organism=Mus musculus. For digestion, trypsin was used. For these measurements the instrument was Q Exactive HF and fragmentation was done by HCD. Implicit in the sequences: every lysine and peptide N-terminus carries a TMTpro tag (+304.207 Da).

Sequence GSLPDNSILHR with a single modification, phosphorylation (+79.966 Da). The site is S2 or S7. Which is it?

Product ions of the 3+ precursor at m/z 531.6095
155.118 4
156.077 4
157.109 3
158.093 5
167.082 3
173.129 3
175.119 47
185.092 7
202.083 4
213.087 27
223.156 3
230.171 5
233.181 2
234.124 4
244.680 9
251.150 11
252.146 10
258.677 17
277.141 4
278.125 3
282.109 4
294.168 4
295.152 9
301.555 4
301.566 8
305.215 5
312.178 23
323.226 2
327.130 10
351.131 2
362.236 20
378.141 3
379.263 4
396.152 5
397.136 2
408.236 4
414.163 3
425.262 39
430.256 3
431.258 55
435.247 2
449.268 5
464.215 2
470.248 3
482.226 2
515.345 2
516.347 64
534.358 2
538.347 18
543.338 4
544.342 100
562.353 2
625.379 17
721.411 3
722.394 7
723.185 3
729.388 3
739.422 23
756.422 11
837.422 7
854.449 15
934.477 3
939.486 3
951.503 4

Site = S2; peptide = GS[Phospho]LPDNSILHR. With the modification on S2 there is a fit to y5 at 625.379, y6 at 739.422 and y7 at 854.449; with it on S7 there is not.

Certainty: secure
Ion assignments: 157.109 [y1-H2O], 158.093 [y1-NH3], 175.119 [y1], 185.092 [PD-CO internal], 202.083 [NS internal], 213.087 [PD internal], 223.156 [LH-CO internal], 251.150 [LH internal], 294.168 [y2-H2O], 295.152 [y2-NH3], 305.215 [intact tag], 312.178 [y2], 327.130 [PDN internal], 362.236 [b1], 378.141 [S[Phospho]LP internal], 408.236 [y3-NH3], 414.163 [PDNS internal], 425.262 [y3], 431.258 [b2-H3PO4], 538.347 [y4], 544.342 [b3-H3PO4], 625.379 [y5], 721.411 [y6-H2O], 722.394 [y6-NH3], 739.422 [y6], 756.422 [b5-H3PO4], 837.422 [y7-NH3], 854.449 [y7], 934.477 [y8-NH3], 951.503 [y8]